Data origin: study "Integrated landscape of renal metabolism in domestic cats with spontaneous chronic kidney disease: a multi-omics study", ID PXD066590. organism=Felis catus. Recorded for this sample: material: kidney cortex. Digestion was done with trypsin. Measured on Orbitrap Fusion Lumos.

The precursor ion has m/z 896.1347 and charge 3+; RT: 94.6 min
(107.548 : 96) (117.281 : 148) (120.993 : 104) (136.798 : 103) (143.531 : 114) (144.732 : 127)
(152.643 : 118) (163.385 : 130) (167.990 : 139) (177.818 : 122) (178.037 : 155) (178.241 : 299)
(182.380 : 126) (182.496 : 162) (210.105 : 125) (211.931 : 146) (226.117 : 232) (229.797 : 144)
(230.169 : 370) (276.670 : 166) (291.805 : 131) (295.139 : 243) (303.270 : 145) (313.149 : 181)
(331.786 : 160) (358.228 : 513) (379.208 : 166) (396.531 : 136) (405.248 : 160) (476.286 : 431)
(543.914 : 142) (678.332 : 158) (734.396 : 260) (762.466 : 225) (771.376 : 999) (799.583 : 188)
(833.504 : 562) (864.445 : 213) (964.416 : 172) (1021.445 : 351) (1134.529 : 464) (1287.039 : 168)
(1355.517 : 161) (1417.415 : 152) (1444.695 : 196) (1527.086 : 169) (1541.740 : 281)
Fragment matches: y9 964.42, y10 +G 1021.45, y11 +L 1134.53, y15 1444.70, y16 +P 1541.74, y16(2+) 771.38, b1 +(tmt)-Q 358.23, b5 762.47, b6 +A 833.50, int PQS-18 295.14, int PQS 313.15, int PPPL 405.25, int PPPLA 476.29, intact tag 230.17
Matches:
* (tmt)-QPPPLAPQSPPGGVLGSGGSNQQMR, 0.90
Chemical formula: C112[13C]4H189N34[15N]O36S
Matched intensity: 50%
From protein: WW domain-containing protein (YAP1, A0ABI7YEP7)
Organism: Felis catus
Measured neutral mass: 2685.382 Da
Residues whose order the peaks leave open: P2-L5, P7-S9, P11-V14, S17-R25